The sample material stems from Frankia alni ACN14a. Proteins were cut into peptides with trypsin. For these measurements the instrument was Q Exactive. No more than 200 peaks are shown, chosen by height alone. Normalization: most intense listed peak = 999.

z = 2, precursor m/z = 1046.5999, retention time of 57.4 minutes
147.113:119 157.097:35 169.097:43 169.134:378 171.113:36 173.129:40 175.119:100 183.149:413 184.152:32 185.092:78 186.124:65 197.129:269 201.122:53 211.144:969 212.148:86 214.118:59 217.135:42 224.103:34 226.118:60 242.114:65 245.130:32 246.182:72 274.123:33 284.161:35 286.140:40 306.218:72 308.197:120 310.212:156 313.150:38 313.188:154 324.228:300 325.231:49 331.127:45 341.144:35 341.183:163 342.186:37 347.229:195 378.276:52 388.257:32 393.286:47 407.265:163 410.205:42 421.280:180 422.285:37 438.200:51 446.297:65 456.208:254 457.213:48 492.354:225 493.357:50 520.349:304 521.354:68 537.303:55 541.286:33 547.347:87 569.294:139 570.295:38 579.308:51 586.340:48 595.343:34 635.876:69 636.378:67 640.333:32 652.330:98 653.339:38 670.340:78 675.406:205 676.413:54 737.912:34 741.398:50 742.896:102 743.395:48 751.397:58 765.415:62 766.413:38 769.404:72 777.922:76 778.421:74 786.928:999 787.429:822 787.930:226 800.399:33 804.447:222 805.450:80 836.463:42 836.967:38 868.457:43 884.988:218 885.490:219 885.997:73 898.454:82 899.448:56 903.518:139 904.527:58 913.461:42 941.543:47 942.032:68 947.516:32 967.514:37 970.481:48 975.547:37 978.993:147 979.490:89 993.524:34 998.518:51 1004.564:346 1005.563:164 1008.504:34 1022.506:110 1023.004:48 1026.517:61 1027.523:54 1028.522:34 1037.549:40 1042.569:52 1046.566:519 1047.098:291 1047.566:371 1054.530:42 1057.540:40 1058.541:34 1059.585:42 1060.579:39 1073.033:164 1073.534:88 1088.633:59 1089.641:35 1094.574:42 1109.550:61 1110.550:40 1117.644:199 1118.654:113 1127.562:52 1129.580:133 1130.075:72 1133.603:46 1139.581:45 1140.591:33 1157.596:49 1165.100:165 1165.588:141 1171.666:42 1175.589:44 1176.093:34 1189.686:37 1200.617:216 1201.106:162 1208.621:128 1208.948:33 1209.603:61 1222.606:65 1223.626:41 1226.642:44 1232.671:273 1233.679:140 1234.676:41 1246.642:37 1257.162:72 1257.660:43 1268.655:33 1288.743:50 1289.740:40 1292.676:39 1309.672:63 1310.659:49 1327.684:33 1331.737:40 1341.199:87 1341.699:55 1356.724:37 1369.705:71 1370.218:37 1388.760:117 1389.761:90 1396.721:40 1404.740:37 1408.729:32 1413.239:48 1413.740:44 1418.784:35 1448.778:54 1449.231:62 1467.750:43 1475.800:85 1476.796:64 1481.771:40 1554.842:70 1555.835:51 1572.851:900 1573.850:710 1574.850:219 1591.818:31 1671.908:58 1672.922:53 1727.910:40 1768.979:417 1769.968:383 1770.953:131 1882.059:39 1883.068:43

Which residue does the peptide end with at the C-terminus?
Residue: lysine (K).

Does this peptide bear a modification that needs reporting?
Negative.

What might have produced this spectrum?
LPIPVPSGVDITVEGATVTVK
Probability: 99%

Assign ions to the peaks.
147.113 -> y1, 157.097 -> int. GV, 169.134 -> int. PV-CO, 173.129 -> int. TV-CO, 183.149 -> a2, 184.152 -> a2+i, 185.092 -> int. PS, 197.129 -> int. PV, 201.122 -> int. TV, 211.144 -> b2, 212.148 -> b2+i, 224.103 -> int. PSG-H2O, 242.114 -> int. PSG, 246.182 -> y2, 284.161 -> int. VPS, 286.140 -> int. VEG, 306.218 -> b3-H2O, 308.197 -> int. PIP, 310.212 -> int. IPV, 324.228 -> b3, 325.231 -> b3+i, 341.183 -> int. VPSG, 342.186 -> int. VPSG+i, 347.229 -> y3, 393.286 -> a4, 407.265 -> int. PIPV, 421.280 -> b4, 422.285 -> b4+i, 446.297 -> y4, 456.208 -> int. PSGVD, 457.213 -> int. PSGVD+i, 492.354 -> a5, 493.357 -> a5+i, 520.349 -> b5, 521.354 -> b5+i, 537.303 -> int. PVPSGV, 547.347 -> y5, 569.294 -> int. PSGVDI, 570.295 -> int. PSGVDI+i, 675.406 -> y7, 676.413 -> y7+i, 777.922 -> y16-H2O²⁺, 778.421 -> y16-H2O²⁺+i, 786.928 -> y16²⁺, 787.429 -> y16²⁺+i, 787.930 -> y16²⁺+2i, 804.447 -> y8, 805.450 -> y8+i, 836.463 -> y17²⁺, 836.967 -> y17²⁺+i, 884.988 -> y18²⁺, 885.490 -> y18²⁺+i, 885.997 -> y18²⁺+2i, 903.518 -> y9, 904.527 -> y9+i, 975.547 -> b10, 1004.564 -> y10, 1005.563 -> y10+i, 1088.633 -> b11, 1089.641 -> b11+i, 1117.644 -> y11, 1118.654 -> y11+i, 1171.666 -> b12-H2O, 1189.686 -> b12, 1232.671 -> y12, 1233.679 -> y12+i, 1234.676 -> y12+2i, 1288.743 -> b13, 1289.740 -> b13+i, 1331.737 -> y13, 1388.760 -> y14, 1389.761 -> y14+i, 1475.800 -> y15, 1476.796 -> y15+i, 1554.842 -> y16-H2O, 1555.835 -> y16-H2O+i, 1572.851 -> y16, 1573.850 -> y16+i, 1574.850 -> y16+2i, 1671.908 -> y17, 1672.922 -> y17+i, 1768.979 -> y18, 1769.968 -> y18+i, 1882.059 -> y19, 1883.068 -> y19+i

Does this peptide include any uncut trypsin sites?
None.

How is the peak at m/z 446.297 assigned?
m/z: 446.297 | Ion: y4 | Description: the last 4 residues (VTVK), charge 1+